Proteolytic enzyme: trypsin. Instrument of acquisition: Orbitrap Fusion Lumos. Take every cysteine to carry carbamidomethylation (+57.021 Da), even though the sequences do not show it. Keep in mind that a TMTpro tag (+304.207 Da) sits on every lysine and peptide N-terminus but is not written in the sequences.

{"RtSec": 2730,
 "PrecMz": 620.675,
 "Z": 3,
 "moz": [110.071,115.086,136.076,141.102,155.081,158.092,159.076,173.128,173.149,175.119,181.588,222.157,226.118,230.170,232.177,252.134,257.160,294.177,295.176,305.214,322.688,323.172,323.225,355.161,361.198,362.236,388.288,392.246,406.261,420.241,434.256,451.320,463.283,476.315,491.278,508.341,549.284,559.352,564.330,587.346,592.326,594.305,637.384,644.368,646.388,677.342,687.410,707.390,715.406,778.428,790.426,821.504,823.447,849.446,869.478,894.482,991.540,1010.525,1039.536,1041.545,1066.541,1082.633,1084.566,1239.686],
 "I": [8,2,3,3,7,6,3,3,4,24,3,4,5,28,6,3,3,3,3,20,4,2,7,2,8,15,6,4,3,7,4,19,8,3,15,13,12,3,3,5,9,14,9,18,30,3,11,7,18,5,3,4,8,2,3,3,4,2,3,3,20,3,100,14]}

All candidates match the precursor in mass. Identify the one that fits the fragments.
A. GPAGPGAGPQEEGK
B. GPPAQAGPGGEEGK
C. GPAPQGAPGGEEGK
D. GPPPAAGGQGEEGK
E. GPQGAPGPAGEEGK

Answer E: GPQGAPGPAGEEGK. The matched b and y ions number 8 for A, 5 for B, 5 for C, 5 for D and 11 for E.

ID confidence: confident
Peak annotations:
  451.320 y1
  508.341 y2
  637.384 y3
  823.447 y5
  894.482 y6
  991.540 y7
  362.236 b1
  587.346 b3
  644.368 b4
  715.406 b5
  869.478 b7
  559.352 a3
  687.410 a5
  226.118 internal-GAP
  252.134 internal-PGP
  323.172 internal-APGP
  355.161 internal-PAGE
  305.214 tag ion